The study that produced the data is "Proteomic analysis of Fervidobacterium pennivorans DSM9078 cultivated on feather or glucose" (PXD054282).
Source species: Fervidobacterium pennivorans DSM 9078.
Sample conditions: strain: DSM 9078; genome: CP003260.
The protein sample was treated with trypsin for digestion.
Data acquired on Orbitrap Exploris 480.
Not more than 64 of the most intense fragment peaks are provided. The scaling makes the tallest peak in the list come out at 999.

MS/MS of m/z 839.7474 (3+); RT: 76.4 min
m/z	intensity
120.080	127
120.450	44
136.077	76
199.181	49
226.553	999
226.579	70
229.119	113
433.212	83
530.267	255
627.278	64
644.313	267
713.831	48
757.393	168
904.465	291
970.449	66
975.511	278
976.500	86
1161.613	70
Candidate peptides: {"IDSYTYQDKLESVAFLNPNGSR": "strong"}
Modifications: none | Elemental formula: C111H169N29O38 | Intensity explained: 58% | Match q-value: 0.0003 | Protein: O-glycosyl hydrolase (Ferpe_0453, H9UAQ0) | Position in protein: 434-455 | Protein's organism: Fervidobacterium pennivorans | Precursor neutral mass: 2516.220 Da | Residues whose order the peaks leave open: I1-D2, S3-E11, S12-V13, N19-R22
Identified fragments: {"y8": 904.465, "y9": 975.511, "y6": 644.313, "y5": 530.267, "y7": 757.393, "immonium F": 120.080, "b2": 229.119, "y4": 433.212, "immonium Y": 136.077, "y11": 1161.613, "y6-NH3": 627.278, "b12-NH3++": 713.831}